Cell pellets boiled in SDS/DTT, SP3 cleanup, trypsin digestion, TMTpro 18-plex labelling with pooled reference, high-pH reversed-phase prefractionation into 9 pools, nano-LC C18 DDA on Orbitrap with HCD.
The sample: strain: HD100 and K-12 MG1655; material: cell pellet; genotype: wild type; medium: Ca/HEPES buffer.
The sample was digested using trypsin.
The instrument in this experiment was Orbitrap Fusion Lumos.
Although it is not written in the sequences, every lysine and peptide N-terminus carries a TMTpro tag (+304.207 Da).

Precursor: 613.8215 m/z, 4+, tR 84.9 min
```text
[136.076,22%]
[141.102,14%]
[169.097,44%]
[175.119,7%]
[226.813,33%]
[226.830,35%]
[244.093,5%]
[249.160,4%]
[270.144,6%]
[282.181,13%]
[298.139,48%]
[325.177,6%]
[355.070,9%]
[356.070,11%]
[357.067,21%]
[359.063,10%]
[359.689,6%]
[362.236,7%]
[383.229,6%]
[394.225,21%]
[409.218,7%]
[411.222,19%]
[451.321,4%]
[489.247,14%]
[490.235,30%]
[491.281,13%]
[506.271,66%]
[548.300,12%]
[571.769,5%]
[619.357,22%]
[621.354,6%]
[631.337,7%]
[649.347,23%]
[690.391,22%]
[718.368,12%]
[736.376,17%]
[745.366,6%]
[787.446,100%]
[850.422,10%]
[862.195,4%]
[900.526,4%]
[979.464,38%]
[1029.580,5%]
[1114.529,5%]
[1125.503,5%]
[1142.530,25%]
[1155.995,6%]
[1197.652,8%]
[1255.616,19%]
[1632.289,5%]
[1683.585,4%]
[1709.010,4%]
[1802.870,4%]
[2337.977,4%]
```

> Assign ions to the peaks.
y1+ +R	175.119
y3+ +SF	409.218
y4+ +P	506.271
y5+ +L	619.357
y6+ +A	690.391
y7+ +P	787.446
y7++	394.225
y8+ +I	900.526
y9+ +E	1029.580
y11+ +PA	1197.652
b1+ +G	362.236
b2+ +E	491.281
b3+ +G	548.300
b4+ +T	649.347
b5+ +S	736.376
b6+ +N	850.422
b7+ +E	979.464
b8+ +Y	1142.530
b9+ +L	1255.616
y4-NH3+	489.247
b4-H2O+	631.337
b5-H2O+	718.368
b8-NH3+	1125.503
a4+	621.354
a8+	1114.529
int PA-CO	141.102
int PA	169.097
int NE	244.093
int LPA	282.181
int PAE	298.139
int LPAE	411.222
immonium Y	136.076

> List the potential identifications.
  GEGTSNEYLPAEIPALPSFR [near certain, 99%]

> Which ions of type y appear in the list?
y1, y3, y4, y5, y6, y7, y8, y9 and y11.

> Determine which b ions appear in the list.
b1, b2, b3, b4, b5, b6, b7, b8 and b9.